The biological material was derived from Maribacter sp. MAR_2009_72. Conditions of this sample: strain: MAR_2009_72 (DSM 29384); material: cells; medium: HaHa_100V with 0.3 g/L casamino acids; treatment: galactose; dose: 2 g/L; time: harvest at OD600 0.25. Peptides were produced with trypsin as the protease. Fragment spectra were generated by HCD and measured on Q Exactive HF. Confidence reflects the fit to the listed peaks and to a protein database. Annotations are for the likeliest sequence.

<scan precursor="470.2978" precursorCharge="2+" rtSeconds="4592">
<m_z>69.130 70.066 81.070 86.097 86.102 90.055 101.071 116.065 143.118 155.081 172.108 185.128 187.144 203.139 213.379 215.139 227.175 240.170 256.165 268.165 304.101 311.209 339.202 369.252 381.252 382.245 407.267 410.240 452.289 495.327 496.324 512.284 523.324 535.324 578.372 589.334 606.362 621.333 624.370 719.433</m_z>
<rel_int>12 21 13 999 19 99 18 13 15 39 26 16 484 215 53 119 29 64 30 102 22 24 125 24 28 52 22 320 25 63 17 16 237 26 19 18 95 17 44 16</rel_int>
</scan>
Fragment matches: {"70.066": "imm P", "86.097": "imm L/I", "90.055": "y1", "155.081": "internal-PG", "185.128": "y2-H2O", "187.144": "a2", "203.139": "y2", "215.139": "b2", "227.175": "internal-IL", "256.165": "internal-IAA", "268.165": "internal-LPG", "339.202": "internal-PGIA", "369.252": "y4-H2O", "381.252": "internal-LPGI", "410.240": "internal-PGIAA", "523.324": "internal-PGIAAI", "535.324": "b6-H2O", "606.362": "b7-H2O", "624.370": "b7", "719.433": "b8-H2O"}
Proposed peptide: TLPGIAAILA, high, 90%
PTMs: none
Chemical formula: C44H78N10O12
Explained intensity: 85%
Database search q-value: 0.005
Protein: Phosphoglycerate kinase (pgk, A0A1H4L2Y0)
Location: 387-396